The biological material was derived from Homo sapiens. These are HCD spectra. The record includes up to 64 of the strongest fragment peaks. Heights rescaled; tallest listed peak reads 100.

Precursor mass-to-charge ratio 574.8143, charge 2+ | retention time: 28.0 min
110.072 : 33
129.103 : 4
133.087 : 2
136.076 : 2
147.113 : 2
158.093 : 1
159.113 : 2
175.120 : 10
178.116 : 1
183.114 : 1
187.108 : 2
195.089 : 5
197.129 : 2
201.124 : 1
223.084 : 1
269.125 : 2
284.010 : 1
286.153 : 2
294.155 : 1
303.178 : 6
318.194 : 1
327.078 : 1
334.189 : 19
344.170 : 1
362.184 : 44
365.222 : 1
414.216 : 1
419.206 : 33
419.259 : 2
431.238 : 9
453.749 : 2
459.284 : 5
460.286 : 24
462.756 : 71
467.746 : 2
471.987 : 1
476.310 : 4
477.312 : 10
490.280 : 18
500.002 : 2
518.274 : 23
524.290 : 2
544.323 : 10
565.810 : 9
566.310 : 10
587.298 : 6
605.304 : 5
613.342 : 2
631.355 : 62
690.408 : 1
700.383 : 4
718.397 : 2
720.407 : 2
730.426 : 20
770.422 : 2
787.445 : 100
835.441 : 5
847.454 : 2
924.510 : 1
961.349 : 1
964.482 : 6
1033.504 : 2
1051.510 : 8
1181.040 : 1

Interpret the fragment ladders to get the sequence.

Taking the precursor at m/z 574.8143 with its charge of 2+, we get a neutral mass of 1147.614 Da.

Start at 19.018 (water plus a proton) and follow the y series from the C-terminus:
y1 175.120: +156.102 = R
y2 303.178: +128.058 = Q
y3 431.238: +128.060 = Q
y4 544.323: +113.085 = L/I
y5 631.355: +87.032 = S
y6 730.426: +99.071 = V
y7 787.445: +57.019 = G
y8 924.510: +137.065 = H
End of the y ladder to MH+: 224.11 = an unresolved gap

b series, reading in from the N-terminus, initial value a proton (1.007):
b? 362.184: +361.177 = an unresolved gap
b? 419.206: +57.022 = G
b? 518.274: +99.068 = V
b? 605.304: +87.030 = S
b? 718.397: +113.093 = L/I
Spacing between the final b ion and MH+ minus water: 412.21 = an unresolved gap

That gives [gap 224.11]HGVSLQQR; these steps do not settle the rest. Each L may be isoleucine.

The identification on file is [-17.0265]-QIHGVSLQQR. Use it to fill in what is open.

Gap 224.11 -> [-17.0265]-QI (224.116)
The whole peptide comes to 1147.610 Da, against 1147.614 measured.

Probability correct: 99%
Marked peaks:
110.072  Imm-H
158.093  y1-17
159.113  internal-VS-28
175.120  y1
183.114  internal-SL-18
187.108  internal-VS
195.089  internal-HG
197.129  a2
201.124  internal-SL
286.153  y2-17
294.155  b6-18^2
303.178  y2
334.189  a3
344.170  b3-18
362.184  b3
419.206  b4
431.238  y3
453.749  y8-18^2
462.756  y8^2
490.280  a5
518.274  b5
544.323  y4
565.810  p-18^2
566.310  p-18^2 M+1
587.298  b6-18
605.304  b6
613.342  y5-18
631.355  y5
700.383  b7-18
718.397  b7
730.426  y6
770.422  y7-17
787.445  y7
924.510  y8